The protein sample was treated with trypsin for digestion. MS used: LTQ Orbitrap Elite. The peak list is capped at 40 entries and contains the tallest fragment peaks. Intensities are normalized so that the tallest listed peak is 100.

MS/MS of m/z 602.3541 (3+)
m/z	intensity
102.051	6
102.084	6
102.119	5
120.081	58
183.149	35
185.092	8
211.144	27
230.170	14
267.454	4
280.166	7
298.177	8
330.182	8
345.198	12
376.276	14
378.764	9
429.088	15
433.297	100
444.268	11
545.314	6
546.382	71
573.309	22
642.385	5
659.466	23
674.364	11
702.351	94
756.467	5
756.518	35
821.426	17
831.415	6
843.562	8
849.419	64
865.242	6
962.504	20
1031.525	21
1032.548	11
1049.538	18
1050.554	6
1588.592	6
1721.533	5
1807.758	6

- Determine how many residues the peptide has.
  Length: 12 residues.

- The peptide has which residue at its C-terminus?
  The residue is lysine (K).

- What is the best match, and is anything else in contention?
  [TMT6plex]-DVEEFLSPLLGK[TMT6plex] [confident]

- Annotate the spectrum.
  376.276 [y1], 433.297 [y2], 546.382 [y3], 659.466 [y4], 756.518 [y5], 378.764 [y5(2+)], 345.198 [b1], 444.268 [b2], 573.309 [b3], 702.351 [b4], 849.419 [b5], 962.504 [b6], 1049.538 [b7], 831.415 [b5-H2O], 1031.525 [b7-H2O], 545.314 [a3], 821.426 [a5], 183.149 [internal PL-CO], 185.092 [internal SP], 211.144 [internal PL], 280.166 [internal LSP-H2O], 298.177 [internal LSP], 120.081 [F immonium], 230.170 [tag ion]

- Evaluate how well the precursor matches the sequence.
  Theoretical m/z 602.3535; mass error +0.9 ppm.

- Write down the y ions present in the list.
  y1, y2, y3, y4 and y5.